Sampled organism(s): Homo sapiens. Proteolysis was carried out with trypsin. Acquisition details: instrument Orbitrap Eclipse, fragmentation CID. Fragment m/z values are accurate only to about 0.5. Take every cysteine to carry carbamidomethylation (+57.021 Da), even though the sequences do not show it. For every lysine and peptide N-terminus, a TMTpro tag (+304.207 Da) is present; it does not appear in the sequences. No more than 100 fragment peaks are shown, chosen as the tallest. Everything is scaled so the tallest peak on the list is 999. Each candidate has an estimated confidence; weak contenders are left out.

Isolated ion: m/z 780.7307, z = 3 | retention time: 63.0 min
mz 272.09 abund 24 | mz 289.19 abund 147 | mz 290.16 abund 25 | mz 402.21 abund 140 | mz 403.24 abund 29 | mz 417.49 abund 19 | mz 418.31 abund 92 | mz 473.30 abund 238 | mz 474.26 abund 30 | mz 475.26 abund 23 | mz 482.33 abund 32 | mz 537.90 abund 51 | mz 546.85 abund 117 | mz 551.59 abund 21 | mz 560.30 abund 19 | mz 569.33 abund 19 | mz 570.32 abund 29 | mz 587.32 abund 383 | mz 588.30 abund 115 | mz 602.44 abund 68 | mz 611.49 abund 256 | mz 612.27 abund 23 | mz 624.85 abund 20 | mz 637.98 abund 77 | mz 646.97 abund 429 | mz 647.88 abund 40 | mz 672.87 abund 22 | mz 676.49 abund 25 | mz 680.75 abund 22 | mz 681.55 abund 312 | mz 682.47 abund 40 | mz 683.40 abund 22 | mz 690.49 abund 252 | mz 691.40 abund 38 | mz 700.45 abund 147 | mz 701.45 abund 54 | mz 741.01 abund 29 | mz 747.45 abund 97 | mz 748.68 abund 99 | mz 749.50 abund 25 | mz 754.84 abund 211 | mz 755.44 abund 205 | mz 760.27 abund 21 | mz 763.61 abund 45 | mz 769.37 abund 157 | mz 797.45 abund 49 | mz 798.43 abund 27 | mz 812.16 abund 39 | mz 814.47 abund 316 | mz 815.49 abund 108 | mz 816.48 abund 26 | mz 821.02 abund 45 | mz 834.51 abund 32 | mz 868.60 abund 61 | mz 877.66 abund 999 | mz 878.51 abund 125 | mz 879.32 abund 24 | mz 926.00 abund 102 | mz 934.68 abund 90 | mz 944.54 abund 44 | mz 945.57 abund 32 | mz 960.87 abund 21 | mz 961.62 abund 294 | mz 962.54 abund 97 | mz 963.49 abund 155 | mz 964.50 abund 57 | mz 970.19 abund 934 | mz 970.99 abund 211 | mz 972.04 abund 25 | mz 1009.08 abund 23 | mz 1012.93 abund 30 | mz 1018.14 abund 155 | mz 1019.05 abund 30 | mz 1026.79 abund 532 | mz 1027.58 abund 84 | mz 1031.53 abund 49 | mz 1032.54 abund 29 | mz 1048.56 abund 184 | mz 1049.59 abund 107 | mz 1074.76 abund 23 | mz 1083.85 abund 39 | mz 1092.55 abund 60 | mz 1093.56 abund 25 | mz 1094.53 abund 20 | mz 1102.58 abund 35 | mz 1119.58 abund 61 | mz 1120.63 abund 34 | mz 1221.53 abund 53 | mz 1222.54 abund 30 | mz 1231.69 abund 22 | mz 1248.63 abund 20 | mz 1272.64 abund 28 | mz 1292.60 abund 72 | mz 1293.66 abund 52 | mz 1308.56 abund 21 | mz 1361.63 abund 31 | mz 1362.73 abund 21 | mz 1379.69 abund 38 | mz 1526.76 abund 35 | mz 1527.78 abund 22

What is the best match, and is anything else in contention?
* LSGGQSEEEASFNLNAINR - 99%

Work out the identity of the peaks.
m/z 289.19: y2
m/z 402.21: y3
m/z 403.24: y3 13C
m/z 418.31: b1
m/z 473.30: y4
m/z 474.26: y4 13C
m/z 546.85: b8(2+)
m/z 569.33: y5-H2O
m/z 570.32: y5-NH3
m/z 587.32: y5
m/z 588.30: y5 13C
m/z 611.49: b9(2+)
m/z 646.97: b10(2+)
m/z 681.55: b11-H2O(2+)
m/z 690.49: b11(2+)
m/z 700.45: y6
m/z 701.45: y6 13C
m/z 747.45: b5
m/z 754.84: b12-H2O(2+)
m/z 814.47: y7
m/z 815.49: y7 13C
m/z 821.02: b13(2+)
m/z 834.51: b6
m/z 877.66: b14(2+)
m/z 934.68: b15(2+)
m/z 944.54: y8-NH3
m/z 961.62: y8
m/z 962.54: y8 13C
m/z 963.49: b7
m/z 964.50: b7 13C
m/z 970.19: b16(2+)
m/z 1026.79: b17(2+)
m/z 1031.53: y9-NH3
m/z 1032.54: y9-NH3 13C
m/z 1048.56: y9
m/z 1049.59: y9 13C
m/z 1092.55: b8
m/z 1093.56: b8 13C
m/z 1102.58: y10-NH3
m/z 1119.58: y10
m/z 1120.63: y10 13C
m/z 1221.53: b9
m/z 1222.54: b9 13C
m/z 1248.63: y11
m/z 1292.60: b10
m/z 1293.66: b10 13C
m/z 1361.63: b11-H2O
m/z 1362.73: b11-H2O 13C
m/z 1379.69: b11
m/z 1526.76: b12
m/z 1527.78: b12 13C

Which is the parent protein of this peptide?
Fructose-bisphosphate aldolase C (ALDOC, P09972), residues 271 to 289.

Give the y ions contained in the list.
y2, y3, y4, y5, y6, y7, y8, y9, y10 and y11.

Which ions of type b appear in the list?
b1, b5, b6, b7, b8, b9, b10, b11, b12, b13, b14, b15, b16 and b17.

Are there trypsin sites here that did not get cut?
Zero missed sites.